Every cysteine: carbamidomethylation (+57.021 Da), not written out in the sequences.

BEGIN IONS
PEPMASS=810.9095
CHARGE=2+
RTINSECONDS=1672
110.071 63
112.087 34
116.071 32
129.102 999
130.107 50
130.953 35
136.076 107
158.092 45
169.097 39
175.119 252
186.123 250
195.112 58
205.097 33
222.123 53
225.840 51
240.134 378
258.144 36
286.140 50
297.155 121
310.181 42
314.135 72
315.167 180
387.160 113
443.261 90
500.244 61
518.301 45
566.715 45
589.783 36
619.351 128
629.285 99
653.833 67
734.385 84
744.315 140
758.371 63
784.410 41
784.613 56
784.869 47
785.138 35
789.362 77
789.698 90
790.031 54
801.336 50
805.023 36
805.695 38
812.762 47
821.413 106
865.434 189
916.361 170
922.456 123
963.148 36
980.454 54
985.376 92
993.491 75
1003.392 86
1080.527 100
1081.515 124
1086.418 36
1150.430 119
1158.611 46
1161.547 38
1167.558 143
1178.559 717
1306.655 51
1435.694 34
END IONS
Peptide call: GKEKPTDMQNFGLR, probability 99%
Modified residues: none; Elemental formula: C69H113N21O22S; Calculated monoisotopic mass: 1619.8090 Da; Backbone bonds with an ion: 8 of 13; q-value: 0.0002; Taxon: Homo sapiens; Order taken from the database: G1-K2, Q9-L13
Annotation: 175.119 is y1, 734.385 is y6, 865.434 is y7, 980.454 is y8, 1081.515 is y9, 1178.559 is y10, 589.783 is y10^2+, 1306.655 is y11, 653.833 is y11^2+, 1435.694 is y12, 186.123 is b2, 315.167 is b3, 443.261 is b4, 158.092 is y1-NH3, 169.097 is b2-NH3, 297.155 is b3-H2O, 314.135 is int(PTD), 112.087 is R-NH3 immonium
Probably mixed in: RDDIEDGDSM(+15.99)ISSATSDTGSAKR [z=3] - 387.160 is b3, 500.244 is b4, 518.301 is y5, 619.351 is y6, 629.285 is b5, 744.315 is b6, 801.336 is b7, 821.413 is y8, 916.361 is b8, 922.456 is y9, 993.491 is y10, 1003.392 is b9, 1080.527 is y11, 1150.430 is b10, 1167.558 is y12

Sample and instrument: Sample source (organism): Homo sapiens. Recorded for this sample: strain: Expi293F; material: purified recombinant PBAF complex bound to acetylated nucleosome; treatment: DSS cross-linking with ADP-BeF3. Proteins were subjected to digestion with trypsin. Which instrument and fragmentation? Q Exactive and HCD.